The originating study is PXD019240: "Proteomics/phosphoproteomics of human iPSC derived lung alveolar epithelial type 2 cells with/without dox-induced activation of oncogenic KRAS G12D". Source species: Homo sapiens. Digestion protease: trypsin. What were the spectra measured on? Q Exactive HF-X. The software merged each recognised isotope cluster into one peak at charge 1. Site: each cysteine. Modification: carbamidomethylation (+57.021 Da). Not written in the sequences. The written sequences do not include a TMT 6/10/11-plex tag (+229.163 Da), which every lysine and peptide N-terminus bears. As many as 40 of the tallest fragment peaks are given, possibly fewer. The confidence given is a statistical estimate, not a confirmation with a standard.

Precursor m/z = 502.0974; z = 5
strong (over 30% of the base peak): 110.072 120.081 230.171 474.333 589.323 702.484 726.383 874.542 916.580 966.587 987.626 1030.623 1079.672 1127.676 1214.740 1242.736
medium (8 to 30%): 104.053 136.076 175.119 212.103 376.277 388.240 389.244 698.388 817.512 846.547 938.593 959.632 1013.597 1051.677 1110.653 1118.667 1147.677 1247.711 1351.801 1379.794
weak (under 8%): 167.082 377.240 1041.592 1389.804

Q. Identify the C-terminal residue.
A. Arginine (R)

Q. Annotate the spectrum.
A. 110.072 [H immonium], 1127.676 [y8], 1030.623 [y7], 966.587 [b4], 230.171 [whole tag], 1079.672 [b5], 1242.736 [b6], 1214.740 [a6], 702.484 [y4], 916.580 [y6], 120.081 [F immonium], 1351.801 [a7], 1051.677 [a5], 136.076 [Y immonium], 817.512 [y5], 212.103 [internal PN], 1013.597 [y7-17], 175.119 [y1], 1247.711 [y9-17], 1379.794 [b7], 938.593 [a4], 104.053 [M immonium], 1110.653 [y8-17], 377.240 [b1]

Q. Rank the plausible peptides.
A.
* FMTKIYHPNVDKLGR [99%]

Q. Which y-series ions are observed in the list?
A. y1, y4, y5, y6, y7 and y8.

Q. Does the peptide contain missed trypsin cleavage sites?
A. The number of missed sites is 2: after K4 and K12.